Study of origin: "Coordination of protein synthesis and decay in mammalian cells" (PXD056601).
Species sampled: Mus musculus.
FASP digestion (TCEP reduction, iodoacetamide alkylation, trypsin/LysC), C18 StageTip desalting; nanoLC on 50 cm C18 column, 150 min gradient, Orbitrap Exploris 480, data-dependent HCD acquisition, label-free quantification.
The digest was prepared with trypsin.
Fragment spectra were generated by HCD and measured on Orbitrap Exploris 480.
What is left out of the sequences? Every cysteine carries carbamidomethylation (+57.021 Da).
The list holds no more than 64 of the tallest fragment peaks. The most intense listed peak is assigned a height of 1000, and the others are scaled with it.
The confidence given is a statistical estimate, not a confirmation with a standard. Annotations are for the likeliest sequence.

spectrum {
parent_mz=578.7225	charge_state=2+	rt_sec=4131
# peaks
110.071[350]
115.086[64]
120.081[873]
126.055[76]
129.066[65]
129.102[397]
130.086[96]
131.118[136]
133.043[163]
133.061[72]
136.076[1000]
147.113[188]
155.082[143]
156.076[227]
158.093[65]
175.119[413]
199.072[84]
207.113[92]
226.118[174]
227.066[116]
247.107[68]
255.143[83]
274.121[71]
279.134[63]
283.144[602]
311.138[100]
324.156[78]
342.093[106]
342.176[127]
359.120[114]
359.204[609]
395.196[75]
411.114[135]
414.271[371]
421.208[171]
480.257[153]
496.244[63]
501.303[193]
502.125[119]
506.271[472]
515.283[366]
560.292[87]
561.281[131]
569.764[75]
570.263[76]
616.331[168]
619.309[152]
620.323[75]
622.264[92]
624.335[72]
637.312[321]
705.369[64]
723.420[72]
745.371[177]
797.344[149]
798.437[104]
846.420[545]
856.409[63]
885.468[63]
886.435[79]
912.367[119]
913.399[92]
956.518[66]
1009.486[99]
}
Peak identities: 175.119 [y1], 359.204 [y3], 506.271 [y4], 637.312 [y5], 797.344 [y6], 912.367 [y7], 158.093 [y1-NH3], 342.176 [y3-NH3], 227.066 [b2-H2O], 342.093 [b3-H2O], 502.125 [b4-H2O], 120.081 [Imm-F], 133.043 [Imm-C(cam)]
Candidates:
1) EDDCMFPSR | high
Error: -1.8 ppm | Matched intensity: 31% | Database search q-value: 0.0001 | Protein match: Protein O-glucosyltransferase 1 (Poglut1, Q8BYB9) | Position in protein: 99-107 | Residues the ladder does not order: E1-D2, P7-S8
Likely also present: FYTEDSPGLK (2+), giving 147.113 [y1], 311.138 [b2], 414.271 [y4], 501.303 [y5], 616.331 [y6], 745.371 [y7], 846.420 [y8], 1009.486 [y9]